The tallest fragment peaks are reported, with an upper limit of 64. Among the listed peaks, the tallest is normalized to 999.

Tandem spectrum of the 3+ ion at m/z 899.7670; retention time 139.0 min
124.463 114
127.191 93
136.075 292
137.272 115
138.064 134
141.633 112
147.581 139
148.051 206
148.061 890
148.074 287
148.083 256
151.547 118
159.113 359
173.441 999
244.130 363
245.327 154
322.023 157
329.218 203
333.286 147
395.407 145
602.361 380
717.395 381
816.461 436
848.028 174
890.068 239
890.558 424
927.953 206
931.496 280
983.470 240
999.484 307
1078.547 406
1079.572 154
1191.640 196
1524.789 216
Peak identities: a2 159.11, b3 244.13, y5 602.36, y6 717.40, y7 816.46, y8 931.50, y9 1078.55, y10 1191.64
Ranked matches:
1. SVGLMNLETNNSDMLFDVDGELRK | 0.90
Modified residues: none | Calculated monoisotopic mass: 2696.2786 Da | Share of listed intensity explained: 30% | Bond coverage: 7 of 23 | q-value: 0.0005 | Measured neutral mass: 2696.279 Da | Residues the ladder does not order: S1-G3, L4-M14, G20-K24

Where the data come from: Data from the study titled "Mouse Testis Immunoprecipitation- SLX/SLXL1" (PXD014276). Sample organism: Mus musculus. Immunoprecipitation of SLX/SLXL1 from mouse testis lysate followed by mass spectrometry. Testes from wild type, Slx knockout, Slxl1 knockout and double knockout males were compared to identify interacting proteins. The sample: material: testis lysate; treatment: SLX/SLXL1 antibody immunoprecipitation. Proteins were proteolysed with trypsin. The fragmentation method was HCD.